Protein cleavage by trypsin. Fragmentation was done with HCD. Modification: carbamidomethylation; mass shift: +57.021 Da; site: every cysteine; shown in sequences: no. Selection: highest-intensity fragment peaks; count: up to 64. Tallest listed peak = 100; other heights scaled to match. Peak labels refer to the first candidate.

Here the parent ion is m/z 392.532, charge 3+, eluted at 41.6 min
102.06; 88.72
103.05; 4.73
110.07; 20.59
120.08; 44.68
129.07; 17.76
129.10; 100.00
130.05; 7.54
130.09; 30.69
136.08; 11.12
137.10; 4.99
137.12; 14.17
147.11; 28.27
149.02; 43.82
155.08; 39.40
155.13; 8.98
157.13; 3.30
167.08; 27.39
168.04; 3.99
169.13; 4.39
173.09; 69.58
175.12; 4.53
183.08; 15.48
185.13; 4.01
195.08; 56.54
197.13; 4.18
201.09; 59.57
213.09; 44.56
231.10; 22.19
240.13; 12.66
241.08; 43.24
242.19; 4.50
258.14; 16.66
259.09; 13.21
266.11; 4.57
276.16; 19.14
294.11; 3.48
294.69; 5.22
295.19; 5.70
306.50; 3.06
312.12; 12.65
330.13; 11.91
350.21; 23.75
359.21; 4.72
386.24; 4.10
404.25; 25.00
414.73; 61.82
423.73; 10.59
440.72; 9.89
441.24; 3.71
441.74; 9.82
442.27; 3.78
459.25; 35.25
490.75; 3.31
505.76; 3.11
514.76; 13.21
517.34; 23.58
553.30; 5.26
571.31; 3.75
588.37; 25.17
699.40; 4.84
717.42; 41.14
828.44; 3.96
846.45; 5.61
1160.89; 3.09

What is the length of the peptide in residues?
Its length is 10 residues.

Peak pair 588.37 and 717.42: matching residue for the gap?
The distance between the peaks is 129.05, which fits the residue mass of glutamate (E), 129.04.

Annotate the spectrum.
129.10 = y1-H2O, 102.06 = a1, 173.09 = internal EA-CO, 414.73 = y7-H2O++, 201.09 = internal EA, 241.08 = b2-H2O, 717.42 = y6, 459.25 = y8++, 130.09 = y1-NH3, 147.11 = y1, 588.37 = y5, 404.25 = y3, 350.21 = y6-H2O++, 517.34 = y4, 231.10 = a2, 276.16 = y2, 258.14 = y2-H2O, 183.08 = internal EA-H2O, 259.09 = b2, 514.76 = y9-H2O++, 312.12 = b3-H2O, 330.13 = b3, 423.73 = y7++, 846.45 = y7, 294.69 = y5++, 699.40 = y6-H2O, 359.21 = y6++, 242.19 = internal LK, 386.24 = y3-H2O, 185.13 = internal AL, 828.44 = y7-H2O, 442.27 = internal EALK, 157.13 = internal AL-CO, 306.50 = y8+++

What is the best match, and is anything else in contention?
EEAEEALKEK (prob. 99%)